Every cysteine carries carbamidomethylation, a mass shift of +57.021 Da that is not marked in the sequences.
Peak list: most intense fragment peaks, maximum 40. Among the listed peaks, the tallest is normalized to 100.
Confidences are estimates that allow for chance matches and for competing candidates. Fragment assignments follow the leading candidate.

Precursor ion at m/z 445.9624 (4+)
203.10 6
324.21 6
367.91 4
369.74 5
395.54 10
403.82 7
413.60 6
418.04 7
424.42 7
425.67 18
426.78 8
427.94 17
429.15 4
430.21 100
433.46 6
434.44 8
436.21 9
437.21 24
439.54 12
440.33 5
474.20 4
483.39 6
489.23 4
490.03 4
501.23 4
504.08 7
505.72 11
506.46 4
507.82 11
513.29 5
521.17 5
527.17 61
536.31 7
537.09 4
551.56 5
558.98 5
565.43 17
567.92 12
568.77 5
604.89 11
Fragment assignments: 527.17 is y13+++, 565.43 is y14+++, 567.92 is b10++, 604.89 is y10++, 436.21 is y7++, 536.31 is y9++, 203.10 is b2
Putative peptide: SDLEKHAESHM[Oxidation]QQPK
P(correct): 99%
Close rivals: -
Mods: oxidation on M11
Elemental formula: C73H117N23O27S
Precursor error: -0.3 ppm
Intensity explained: 27%
Termini: one end was not made by the enzyme

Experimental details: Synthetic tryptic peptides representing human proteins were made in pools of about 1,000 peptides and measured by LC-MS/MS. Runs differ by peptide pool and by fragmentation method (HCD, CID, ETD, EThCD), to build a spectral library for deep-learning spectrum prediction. Mass spectrometer: Orbitrap Fusion ETD. Fragmentation method: CID. Fragment m/z values are accurate only to about 0.5. These are synthetic peptides, not a digest.